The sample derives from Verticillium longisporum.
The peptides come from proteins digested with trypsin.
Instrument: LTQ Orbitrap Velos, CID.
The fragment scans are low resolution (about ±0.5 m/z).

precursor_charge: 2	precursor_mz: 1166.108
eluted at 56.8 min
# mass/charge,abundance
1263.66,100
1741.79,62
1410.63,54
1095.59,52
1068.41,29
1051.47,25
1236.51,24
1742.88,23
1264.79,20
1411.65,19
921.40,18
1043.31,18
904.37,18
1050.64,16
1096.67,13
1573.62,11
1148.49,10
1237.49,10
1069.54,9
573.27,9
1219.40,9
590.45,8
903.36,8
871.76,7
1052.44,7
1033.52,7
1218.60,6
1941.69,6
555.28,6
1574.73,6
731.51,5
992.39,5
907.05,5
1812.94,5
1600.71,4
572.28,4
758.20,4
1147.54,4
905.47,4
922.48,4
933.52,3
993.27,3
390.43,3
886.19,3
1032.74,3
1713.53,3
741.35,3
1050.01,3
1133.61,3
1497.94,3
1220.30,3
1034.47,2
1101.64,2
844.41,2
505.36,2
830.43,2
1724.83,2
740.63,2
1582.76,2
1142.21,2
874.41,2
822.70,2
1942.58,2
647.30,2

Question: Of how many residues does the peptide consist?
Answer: The peptide has 23 residues.

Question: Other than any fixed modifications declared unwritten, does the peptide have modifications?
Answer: No, none.

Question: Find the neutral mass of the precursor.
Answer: 2330.201 Da; that is (m/z − 1.00728) times 2.

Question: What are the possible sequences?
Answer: VFTGNAPAYFPAPPAVLLDGEGK
How sure: confident

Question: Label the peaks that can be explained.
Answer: y8 (830.43), y11 (1095.59), y13 (1263.66), y14 (1410.63), y15 (1573.62), y17 (1741.79), y18 (1812.94), y18^2 (907.05), y20^2 (992.39), y21^2 (1043.31), b8 (758.20), b9 (921.40), b10 (1068.41), b12 (1236.51), b16 (1600.71), y17-17 (1724.83), b6-18 (572.28), b6-17 (573.27), b8-17 (741.35), b9-18 (903.36), b9-17 (904.37), b10-17 (1051.47), b11-18 (1147.54), b11-17 (1148.49), b12-18 (1218.60), b12-17 (1219.40), b16-18 (1582.76), b9-17 isotope (905.47), b9 isotope (922.48), b10-17 isotope (1052.44), b10 isotope (1069.54), y11 isotope (1096.67), b12-17 isotope (1220.30), b12 isotope (1237.49), y13 isotope (1264.79), y14 isotope (1411.65), y15 isotope (1574.73), y17 isotope (1742.88)

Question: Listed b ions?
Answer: b8, b9, b10, b12 and b16.

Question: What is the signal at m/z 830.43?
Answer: m/z 830.43: y8, the last 8 residues (VLLDGEGK), charge 1+.